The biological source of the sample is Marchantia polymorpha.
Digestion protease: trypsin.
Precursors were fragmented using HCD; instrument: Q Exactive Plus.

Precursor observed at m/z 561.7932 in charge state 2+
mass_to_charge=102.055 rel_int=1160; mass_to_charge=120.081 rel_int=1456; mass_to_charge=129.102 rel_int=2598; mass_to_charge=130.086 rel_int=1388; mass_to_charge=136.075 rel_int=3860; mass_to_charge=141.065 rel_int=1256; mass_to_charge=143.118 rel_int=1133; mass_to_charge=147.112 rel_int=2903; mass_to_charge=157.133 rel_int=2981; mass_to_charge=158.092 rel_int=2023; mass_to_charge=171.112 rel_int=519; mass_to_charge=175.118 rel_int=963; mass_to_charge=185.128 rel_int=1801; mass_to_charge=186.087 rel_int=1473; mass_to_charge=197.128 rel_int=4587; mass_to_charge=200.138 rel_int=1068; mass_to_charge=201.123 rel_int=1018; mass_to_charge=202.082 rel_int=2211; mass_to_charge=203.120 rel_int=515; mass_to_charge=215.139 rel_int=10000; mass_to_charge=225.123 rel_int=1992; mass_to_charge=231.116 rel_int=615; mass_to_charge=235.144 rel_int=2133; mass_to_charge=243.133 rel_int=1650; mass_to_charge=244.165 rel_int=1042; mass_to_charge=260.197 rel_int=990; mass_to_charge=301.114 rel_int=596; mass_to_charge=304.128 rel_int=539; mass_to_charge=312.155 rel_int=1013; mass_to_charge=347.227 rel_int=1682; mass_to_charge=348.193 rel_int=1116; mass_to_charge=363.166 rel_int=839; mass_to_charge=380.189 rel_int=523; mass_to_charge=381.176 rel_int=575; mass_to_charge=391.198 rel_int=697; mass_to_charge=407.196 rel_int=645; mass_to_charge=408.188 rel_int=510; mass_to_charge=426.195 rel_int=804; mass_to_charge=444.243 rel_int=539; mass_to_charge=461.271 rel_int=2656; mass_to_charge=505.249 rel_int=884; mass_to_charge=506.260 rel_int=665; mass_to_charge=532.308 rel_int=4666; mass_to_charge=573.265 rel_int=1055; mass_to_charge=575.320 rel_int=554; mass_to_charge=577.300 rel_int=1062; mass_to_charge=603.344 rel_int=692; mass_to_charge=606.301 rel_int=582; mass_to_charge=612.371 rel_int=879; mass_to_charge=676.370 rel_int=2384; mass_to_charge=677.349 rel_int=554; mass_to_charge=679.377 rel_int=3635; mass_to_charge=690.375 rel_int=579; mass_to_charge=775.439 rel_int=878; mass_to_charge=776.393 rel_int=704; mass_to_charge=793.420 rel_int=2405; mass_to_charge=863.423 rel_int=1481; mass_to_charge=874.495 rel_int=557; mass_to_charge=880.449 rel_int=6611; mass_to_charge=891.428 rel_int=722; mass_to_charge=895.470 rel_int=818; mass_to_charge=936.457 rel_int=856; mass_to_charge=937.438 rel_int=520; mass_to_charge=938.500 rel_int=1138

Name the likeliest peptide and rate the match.
ELSNFANSLK
Match confidence: 0.99

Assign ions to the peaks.
a2 = 215.139 | y8 = 880.449 | y5 = 532.308 | y6 = 679.377 | y1 = 147.112 | y4 = 461.271 | y1-H2O = 129.102 | y7 = 793.420 | int. SN = 202.082 | int. AN-CO = 158.092 | b2-H2O = 225.123 | y3 = 347.227 | b2 = 243.133 | y8-NH3 = 863.423 | int. AN = 186.087 | Imm-F = 120.081 | y1-NH3 = 130.086 | a1 = 102.055 | b5-H2O = 573.265 | int. LS = 201.123 | b3-H2O = 312.155 | y2 = 260.197 | b4-H2O = 426.195 | y7-NH3 = 776.393 | y4-NH3 = 444.243